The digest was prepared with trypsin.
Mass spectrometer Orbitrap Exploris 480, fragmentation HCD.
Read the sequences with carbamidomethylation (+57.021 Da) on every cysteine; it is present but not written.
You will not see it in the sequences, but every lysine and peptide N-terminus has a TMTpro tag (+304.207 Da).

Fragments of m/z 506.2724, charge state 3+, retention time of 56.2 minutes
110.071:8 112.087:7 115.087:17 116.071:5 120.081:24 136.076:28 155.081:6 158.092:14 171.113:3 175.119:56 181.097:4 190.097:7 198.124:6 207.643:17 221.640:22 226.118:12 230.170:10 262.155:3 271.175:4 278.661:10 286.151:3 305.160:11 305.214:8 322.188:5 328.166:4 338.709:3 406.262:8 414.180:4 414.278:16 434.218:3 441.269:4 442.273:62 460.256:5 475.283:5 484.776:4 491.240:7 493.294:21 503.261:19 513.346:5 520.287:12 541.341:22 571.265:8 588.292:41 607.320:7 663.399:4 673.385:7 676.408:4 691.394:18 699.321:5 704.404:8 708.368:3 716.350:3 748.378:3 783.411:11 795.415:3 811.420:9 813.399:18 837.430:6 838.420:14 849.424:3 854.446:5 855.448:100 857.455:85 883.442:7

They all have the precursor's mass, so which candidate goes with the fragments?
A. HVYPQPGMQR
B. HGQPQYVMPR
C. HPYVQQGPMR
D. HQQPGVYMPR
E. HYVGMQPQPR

Pick A, HVYPQPGMQR. Per candidate, the matched b and y ions number 11 for A, 3 for B, 5 for C, 3 for D and 5 for E.

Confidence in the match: 0.99
Marked peaks:
y1	175.119
y3	434.218
y4	491.240
y5	588.292
y6	716.350
y7	813.399
b1	442.273
b1++	221.640
b2	541.341
b2++	271.175
b3	704.404
y1-NH3	158.092
y2-NH3	286.151
y5-NH3	571.265
y6-NH3	699.321
a1	414.278
a2	513.346
a3	676.408
int QPGM	414.180
Imm-H	110.071
Imm-R-NH3	112.087
Imm-Y	136.076
intact tag	305.214